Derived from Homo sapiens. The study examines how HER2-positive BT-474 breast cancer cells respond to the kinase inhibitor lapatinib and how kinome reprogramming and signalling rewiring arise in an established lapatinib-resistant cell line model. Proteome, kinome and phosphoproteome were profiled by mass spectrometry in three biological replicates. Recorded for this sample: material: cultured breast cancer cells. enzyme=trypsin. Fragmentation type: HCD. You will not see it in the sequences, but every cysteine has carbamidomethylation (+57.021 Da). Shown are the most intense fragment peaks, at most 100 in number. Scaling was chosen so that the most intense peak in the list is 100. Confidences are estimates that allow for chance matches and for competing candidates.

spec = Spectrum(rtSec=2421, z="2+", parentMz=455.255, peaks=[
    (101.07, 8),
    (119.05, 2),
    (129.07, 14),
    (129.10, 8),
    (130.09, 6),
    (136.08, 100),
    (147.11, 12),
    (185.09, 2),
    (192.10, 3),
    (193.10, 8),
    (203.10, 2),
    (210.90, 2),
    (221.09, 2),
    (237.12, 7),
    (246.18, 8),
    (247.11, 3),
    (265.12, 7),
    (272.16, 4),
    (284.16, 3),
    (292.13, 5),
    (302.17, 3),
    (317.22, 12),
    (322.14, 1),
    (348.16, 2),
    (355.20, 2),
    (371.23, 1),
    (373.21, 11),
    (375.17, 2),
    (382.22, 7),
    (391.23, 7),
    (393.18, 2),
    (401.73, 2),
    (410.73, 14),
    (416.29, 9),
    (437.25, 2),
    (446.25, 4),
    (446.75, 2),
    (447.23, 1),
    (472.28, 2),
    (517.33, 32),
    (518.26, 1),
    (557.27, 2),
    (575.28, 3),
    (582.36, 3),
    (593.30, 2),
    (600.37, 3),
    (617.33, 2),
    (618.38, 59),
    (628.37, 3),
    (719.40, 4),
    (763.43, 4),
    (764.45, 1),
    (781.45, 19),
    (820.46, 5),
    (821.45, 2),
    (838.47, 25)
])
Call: AGYTTVAVK [99%]
PTMs: none
Calculated mass: 908.4967 Da
Bonds covered: 8 of 8
From protein: Proto-oncogene tyrosine-protein kinase receptor Ret (RET, P07949)
Position in protein: 750-758
Organism: Homo sapiens
Measured neutral mass: 908.495 Da
Stretches of unproven order: none
Matched peaks:
y1: 147.11
y2: 246.18
y3: 317.22
y4: 416.29
y5: 517.33
y6: 618.38
y7: 781.45
y7++: 391.23
y8: 838.47
b2: 129.07
b3: 292.13
b4: 393.18
b6: 593.30
y1-H2O: 129.10
y1-NH3: 130.09
y6-H2O: 600.37
y7-H2O: 763.43
y7-H2O++: 382.22
y8-H2O: 820.46
y8-H2O++: 410.73
b4-H2O: 375.17
b6-H2O: 575.28
a2: 101.07
prec-H2O++: 446.25
int TT-H2O: 185.09
int GY-CO: 193.10
int TT: 203.10
int GY: 221.09
int YT-CO: 237.12
int YT-H2O: 247.11
int YT: 265.12
int TVA: 272.16
int TTV-H2O: 284.16
int TTV: 302.17
int GYT: 322.14
int TVAV: 371.23
int TTVA: 373.21
imm. Y: 136.08